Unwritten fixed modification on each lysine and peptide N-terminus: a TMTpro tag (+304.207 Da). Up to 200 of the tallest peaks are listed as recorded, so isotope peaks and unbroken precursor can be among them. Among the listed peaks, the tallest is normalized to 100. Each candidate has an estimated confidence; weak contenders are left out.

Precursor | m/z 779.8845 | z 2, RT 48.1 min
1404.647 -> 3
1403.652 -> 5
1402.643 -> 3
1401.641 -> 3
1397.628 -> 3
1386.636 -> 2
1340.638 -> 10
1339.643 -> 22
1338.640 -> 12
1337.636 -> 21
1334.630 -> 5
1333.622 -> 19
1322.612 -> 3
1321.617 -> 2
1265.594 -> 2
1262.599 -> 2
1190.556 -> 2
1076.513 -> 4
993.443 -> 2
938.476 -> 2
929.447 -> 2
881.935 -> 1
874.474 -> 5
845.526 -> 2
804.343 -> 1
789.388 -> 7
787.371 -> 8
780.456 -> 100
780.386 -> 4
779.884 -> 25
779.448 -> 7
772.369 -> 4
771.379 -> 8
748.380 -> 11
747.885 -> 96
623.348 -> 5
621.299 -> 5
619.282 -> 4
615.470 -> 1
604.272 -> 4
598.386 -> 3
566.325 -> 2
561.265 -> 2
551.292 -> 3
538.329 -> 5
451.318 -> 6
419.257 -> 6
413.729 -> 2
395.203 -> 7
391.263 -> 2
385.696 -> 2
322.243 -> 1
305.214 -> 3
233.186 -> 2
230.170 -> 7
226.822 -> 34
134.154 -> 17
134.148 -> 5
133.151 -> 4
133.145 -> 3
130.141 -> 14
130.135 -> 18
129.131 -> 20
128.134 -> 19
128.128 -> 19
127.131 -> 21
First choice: NFGM(+15.99)PAPEGYR, probability 99%
Modified residues: oxidation on M4; Elemental formula: C63[13C]7H104N16[15N]2O20S; Error: -1.7 ppm; Bonds covered: 6 of 10; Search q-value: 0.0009; Observed mass: 1557.754 Da; Order not shown by the fragments: P5-A6, P7-E8, G9-R11
Matched peaks:
127.131  reporter
128.128  reporter
128.134  reporter
129.131  reporter
130.135  reporter
130.141  reporter
133.145  reporter
133.151  reporter
134.148  reporter
134.154  reporter
305.214  whole tag
391.263  a1
395.203  y3
419.257  b1
538.329  a2
566.325  b2
604.272  y5-NH3
621.299  y5
623.348  b3
747.885  p-CH4SO(2+)
748.380  p-CH4SO(2+)+i
771.379  p-NH3(2+)
772.369  y7-NH3
779.884  p(2+)
780.386  p(2+)+i
789.388  y7
874.474  b6-CH4SO
929.447  y9-CH4SO
938.476  b6
993.443  y9
1076.513  y10-CH4SO

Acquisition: Cleavage enzyme: trypsin. Instrument = Orbitrap Fusion Lumos.